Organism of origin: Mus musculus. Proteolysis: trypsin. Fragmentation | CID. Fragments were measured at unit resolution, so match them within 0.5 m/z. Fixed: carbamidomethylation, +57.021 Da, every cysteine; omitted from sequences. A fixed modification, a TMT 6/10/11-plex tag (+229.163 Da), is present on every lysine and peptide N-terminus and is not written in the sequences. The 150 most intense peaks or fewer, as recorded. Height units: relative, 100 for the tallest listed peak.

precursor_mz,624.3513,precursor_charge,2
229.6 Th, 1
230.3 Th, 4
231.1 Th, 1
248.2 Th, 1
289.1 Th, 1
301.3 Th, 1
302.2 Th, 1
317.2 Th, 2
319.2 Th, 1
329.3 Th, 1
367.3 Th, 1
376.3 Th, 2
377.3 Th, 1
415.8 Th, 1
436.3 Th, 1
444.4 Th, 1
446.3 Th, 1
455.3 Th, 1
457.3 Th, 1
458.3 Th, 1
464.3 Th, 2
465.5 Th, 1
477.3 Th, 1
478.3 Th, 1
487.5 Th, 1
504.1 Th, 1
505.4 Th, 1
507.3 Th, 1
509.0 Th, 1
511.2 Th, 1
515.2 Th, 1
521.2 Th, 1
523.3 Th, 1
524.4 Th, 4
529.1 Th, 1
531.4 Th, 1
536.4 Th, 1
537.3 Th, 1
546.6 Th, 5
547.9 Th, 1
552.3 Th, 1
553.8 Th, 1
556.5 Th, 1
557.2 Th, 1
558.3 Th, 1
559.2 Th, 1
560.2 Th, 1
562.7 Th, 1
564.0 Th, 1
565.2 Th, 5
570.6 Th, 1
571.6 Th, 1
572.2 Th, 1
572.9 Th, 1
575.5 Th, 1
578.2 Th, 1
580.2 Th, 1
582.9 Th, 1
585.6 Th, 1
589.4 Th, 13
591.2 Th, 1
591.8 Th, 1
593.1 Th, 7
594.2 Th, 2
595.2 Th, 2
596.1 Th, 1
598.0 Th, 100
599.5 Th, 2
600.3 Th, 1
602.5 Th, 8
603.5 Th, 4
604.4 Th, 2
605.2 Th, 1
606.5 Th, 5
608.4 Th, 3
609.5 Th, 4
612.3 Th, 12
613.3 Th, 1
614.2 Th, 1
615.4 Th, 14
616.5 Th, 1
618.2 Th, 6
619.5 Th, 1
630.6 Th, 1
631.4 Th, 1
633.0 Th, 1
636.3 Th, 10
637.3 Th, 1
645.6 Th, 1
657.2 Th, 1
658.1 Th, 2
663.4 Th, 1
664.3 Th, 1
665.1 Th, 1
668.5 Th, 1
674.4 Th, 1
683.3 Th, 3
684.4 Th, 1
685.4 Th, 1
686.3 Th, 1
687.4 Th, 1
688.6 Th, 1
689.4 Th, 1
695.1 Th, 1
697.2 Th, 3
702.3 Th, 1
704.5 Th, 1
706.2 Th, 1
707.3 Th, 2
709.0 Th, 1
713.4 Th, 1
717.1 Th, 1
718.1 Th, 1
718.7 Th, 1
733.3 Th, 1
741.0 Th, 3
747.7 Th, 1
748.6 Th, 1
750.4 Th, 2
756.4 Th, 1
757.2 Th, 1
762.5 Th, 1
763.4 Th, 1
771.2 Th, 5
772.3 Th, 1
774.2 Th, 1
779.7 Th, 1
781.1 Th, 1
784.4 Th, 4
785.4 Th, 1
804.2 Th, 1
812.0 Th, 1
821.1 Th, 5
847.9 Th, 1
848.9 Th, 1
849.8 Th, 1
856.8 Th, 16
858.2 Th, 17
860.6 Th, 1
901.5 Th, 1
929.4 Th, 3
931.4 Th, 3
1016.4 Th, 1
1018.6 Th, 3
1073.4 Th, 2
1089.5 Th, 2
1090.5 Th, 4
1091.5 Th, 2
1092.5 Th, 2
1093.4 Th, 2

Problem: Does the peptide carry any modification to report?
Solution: No modifications to list.

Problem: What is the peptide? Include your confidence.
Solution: {"SFTAPPVSGR": "99%"}

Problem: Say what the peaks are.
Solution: b2 464.3; b2 iso1 465.5; b3 565.2; y6-NH3 595.2; y6-NH3 iso1 596.1; a4 608.4; y6 612.3; y6 iso1 613.3; p-H2O 2+ 615.4; b4-H2O 618.2; b4 636.3; b4 iso1 637.3; y7 683.3; y7 iso1 684.4; y8 784.4; y8 iso1 785.4; b7 929.4; y9 931.4

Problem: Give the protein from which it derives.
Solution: Coiled-coil domain-containing protein 120 (Ccdc120, A2AEV7), residues 612 to 621.